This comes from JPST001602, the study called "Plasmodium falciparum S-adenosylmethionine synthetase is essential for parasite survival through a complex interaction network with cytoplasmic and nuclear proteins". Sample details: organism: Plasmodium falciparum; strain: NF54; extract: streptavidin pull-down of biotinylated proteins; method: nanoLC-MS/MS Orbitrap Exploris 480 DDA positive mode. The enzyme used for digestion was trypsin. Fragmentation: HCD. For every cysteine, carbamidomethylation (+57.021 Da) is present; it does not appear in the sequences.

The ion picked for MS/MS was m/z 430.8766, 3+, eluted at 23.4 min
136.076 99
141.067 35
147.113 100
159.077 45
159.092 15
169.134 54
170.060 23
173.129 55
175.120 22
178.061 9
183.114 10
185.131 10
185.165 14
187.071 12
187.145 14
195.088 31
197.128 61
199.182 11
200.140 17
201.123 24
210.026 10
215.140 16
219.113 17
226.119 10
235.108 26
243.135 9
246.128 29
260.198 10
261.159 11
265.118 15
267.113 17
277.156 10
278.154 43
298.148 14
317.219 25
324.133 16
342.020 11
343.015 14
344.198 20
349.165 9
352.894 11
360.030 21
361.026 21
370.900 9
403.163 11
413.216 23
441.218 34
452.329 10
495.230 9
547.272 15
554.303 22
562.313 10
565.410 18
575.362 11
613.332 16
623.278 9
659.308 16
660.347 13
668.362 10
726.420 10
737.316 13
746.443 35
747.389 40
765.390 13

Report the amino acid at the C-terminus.
Lysine (K)

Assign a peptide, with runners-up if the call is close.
{"GEGHELNLYMK": 0.95}

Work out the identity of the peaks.
imm Y	136.076
y1	147.113
a2	159.077
b2	187.071
y2	278.154
int(EGH)	324.133
y3	441.218
y4	554.303
b6	623.278
b7	737.316

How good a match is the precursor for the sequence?
m/z calculated: 430.8764. Resulting error: +0.4 ppm.